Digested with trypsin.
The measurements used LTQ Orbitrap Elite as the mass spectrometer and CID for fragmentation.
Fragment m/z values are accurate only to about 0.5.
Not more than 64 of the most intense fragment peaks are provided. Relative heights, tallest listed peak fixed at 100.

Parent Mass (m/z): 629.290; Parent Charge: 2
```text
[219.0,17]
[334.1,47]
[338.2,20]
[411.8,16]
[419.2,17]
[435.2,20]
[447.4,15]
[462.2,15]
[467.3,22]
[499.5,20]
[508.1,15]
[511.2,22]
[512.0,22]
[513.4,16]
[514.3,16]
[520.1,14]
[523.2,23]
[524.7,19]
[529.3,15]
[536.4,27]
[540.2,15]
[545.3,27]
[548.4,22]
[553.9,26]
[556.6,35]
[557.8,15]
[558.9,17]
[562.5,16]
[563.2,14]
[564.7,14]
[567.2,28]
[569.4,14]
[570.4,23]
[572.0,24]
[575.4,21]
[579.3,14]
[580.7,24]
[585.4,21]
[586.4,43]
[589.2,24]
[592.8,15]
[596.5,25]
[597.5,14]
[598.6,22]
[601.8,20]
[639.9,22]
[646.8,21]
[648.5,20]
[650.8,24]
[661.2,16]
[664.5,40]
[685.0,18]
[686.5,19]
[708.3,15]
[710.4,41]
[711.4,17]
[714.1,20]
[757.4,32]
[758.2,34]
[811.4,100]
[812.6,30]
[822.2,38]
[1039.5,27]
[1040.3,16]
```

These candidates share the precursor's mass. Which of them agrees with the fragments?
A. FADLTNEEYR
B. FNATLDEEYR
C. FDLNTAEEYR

FADLTNEEYR, option A.

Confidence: 99%
Ions assigned: 338.2 y2 | 467.3 y3 | 710.4 y5 | 811.4 y6 | 1039.5 y8 | 219.0 b2 | 334.1 b3 | 447.4 b4 | 548.4 b5 | 579.3 y4-NH3 | 419.2 a4 | 711.4 y5 M+1 | 812.6 y6 M+1 | 1040.3 y8 M+1